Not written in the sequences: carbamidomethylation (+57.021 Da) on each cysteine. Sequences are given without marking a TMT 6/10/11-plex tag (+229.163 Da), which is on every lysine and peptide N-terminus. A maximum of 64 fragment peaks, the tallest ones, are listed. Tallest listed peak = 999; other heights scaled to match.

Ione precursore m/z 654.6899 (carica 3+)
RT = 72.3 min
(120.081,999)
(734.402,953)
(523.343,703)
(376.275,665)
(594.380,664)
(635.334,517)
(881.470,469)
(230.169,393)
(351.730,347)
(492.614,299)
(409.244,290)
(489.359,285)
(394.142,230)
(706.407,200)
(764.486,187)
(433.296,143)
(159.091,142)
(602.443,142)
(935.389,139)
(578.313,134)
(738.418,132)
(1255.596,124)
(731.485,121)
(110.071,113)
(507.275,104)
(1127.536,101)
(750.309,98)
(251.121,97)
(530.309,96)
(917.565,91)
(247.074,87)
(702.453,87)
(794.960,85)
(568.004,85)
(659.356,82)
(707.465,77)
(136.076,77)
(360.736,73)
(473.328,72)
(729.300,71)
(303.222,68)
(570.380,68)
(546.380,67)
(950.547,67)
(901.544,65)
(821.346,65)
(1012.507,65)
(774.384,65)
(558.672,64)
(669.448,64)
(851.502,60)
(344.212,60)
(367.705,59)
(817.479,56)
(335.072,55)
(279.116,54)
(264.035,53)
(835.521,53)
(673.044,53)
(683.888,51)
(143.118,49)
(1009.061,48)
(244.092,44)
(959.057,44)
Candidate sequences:
1. NYAGVFMDAGLAFK (prob. 99%)
Formula: C86[13C]8H142N18[15N]2O23S | Calculated monoisotopic mass: 1961.0487 Da | Error: -0.4 ppm | Bond coverage: 13 of 13 | Species: Mus musculus | Observed mass: 1961.048 Da
Explained peaks:
(120.081,999) [Imm-F]
(734.402,953) [b5]
(523.343,703) [y2]
(376.275,665) [y1]
(594.380,664) [y3]
(635.334,517) [b4]
(881.470,469) [b6]
(230.169,393) [whole tag]
(351.730,347) [n/a]
(492.614,299) [n/a]
(409.244,290) [n/a]
(489.359,285) [n/a]
(394.142,230) [int FMD]
(706.407,200) [a5]
(764.486,187) [y5]
(433.296,143) [n/a]
(159.091,142) [n/a]
(602.443,142) [n/a]
(935.389,139) [n/a]
(578.313,134) [b3]
(738.418,132) [n/a]
(1255.596,124) [b10]
(731.485,121) [n/a]
(110.071,113) [n/a]
(507.275,104) [b2]
(1127.536,101) [b8]
(750.309,98) [n/a]
(251.121,97) [int FM-CO]
(530.309,96) [n/a]
(917.565,91) [n/a]
(247.074,87) [int MD]
(702.453,87) [n/a]
(794.960,85) [n/a]
(568.004,85) [n/a]
(659.356,82) [n/a]
(707.465,77) [y4]
(136.076,77) [Imm-Y]
(360.736,73) [n/a]
(473.328,72) [n/a]
(729.300,71) [n/a]
(303.222,68) [n/a]
(570.380,68) [n/a]
(546.380,67) [n/a]
(950.547,67) [y7]
(901.544,65) [n/a]
(821.346,65) [n/a]
(1012.507,65) [b7]
(774.384,65) [n/a]
(558.672,64) [n/a]
(669.448,64) [n/a]
(851.502,60) [n/a]
(344.212,60) [b1]
(367.705,59) [n/a]
(817.479,56) [n/a]
(335.072,55) [n/a]
(279.116,54) [int FM]
(264.035,53) [n/a]
(835.521,53) [y6]
(673.044,53) [n/a]
(683.888,51) [n/a]
(143.118,49) [n/a]
(1009.061,48) [n/a]
(244.092,44) [int DAG]
(959.057,44) [n/a]

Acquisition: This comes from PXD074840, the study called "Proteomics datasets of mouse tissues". Species sampled: Mus musculus. Sample conditions: strain: C57BL/6N; sex: male and female mixed in TMT set. Proteins were proteolysed with trypsin. Run on Orbitrap Exploris 240, fragmented with HCD.